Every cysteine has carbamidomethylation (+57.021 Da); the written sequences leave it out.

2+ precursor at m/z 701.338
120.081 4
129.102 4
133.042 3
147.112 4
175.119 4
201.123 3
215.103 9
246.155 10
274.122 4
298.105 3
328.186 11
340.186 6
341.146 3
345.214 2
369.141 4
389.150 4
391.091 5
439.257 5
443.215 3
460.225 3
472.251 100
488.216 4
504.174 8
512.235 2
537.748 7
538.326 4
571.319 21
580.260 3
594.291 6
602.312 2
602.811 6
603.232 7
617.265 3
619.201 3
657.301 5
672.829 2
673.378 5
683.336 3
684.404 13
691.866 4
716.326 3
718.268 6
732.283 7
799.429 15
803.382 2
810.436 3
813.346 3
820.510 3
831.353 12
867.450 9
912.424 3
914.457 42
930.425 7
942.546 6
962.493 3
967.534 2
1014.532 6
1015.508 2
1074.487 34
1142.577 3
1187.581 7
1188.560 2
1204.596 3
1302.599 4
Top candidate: VDLCDDLVPEAR [99%]
Elemental formula: C58H96N16O22S; Calculated mass: 1400.6606 Da; Neutral mass: 1400.661 Da
Annotated peaks: imm(C(cam)) = 133.04, y1+ = 175.12, b2+ = 215.10, y2+ = 246.16, internal-LC = 274.12, b3+ = 328.19, internal-DLC = 389.15, internal-CDD = 391.09, internal-LVPE = 439.26, internal-DDLV = 443.22, a4+ = 460.23, y4+ = 472.25, b4+ = 488.22, internal-DLCD = 504.17, y9++ = 537.75, y5+ = 571.32, y10++ = 594.29, y6+ = 684.40, b6+ = 718.27, y7+ = 799.43, b7-H2O+ = 813.35, b7+ = 831.35, y8+ = 914.46, b8+ = 930.43, y9+ = 1074.49, y10+ = 1187.58, y11+ = 1302.60

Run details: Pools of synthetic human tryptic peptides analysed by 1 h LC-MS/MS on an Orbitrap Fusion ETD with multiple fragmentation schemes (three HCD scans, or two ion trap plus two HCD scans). Recorded for this sample: run type: standard. The data were collected using HCD fragmentation. No biological sample was used; the peptides were synthesised.